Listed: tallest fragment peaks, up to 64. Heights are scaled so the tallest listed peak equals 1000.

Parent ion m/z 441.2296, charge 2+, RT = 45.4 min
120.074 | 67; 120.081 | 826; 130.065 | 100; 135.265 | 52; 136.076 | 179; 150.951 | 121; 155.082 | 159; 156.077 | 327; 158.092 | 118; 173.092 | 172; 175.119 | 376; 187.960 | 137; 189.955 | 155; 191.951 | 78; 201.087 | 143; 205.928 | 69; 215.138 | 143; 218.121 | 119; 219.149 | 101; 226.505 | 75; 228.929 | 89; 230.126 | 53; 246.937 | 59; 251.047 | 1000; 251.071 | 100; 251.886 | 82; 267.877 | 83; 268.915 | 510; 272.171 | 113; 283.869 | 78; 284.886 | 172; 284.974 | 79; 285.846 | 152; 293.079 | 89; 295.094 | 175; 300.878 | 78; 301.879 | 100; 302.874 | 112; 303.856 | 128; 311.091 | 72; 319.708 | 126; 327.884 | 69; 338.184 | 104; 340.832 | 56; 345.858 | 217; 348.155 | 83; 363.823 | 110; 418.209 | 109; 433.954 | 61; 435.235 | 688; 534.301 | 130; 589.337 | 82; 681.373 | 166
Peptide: EAFVPYR (confidence 98%)
Molecular formula: C42H60N10O11
Calculated mass: 880.4443 Da
Precursor mass error: +0.4 ppm
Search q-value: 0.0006
Source protein: T-cell receptor beta chain ANA 11 (PTSG_06309, F2UCJ3)
Marked peaks:
175.119: y1
338.184: y2
435.235: y3
534.301: y4
681.373: y5
201.087: b2
348.155: b3
158.092: y1-NH3
418.209: y3-NH3
173.092: a2
120.081: imm(F)
136.076: imm(Y)

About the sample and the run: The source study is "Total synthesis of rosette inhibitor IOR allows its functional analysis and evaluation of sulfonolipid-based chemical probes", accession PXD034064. Photoaffinity probe (7.5 µM) labelling with UV crosslinking, then click chemistry to biotin-TAMRA. Streptavidin enrichment with on-bead trypsin/Lys-C digestion, or in-gel digestion. Nano-LC on a 50 cm C18 column, DDA on Q Exactive Plus/HF. The enzyme used for digestion was trypsin.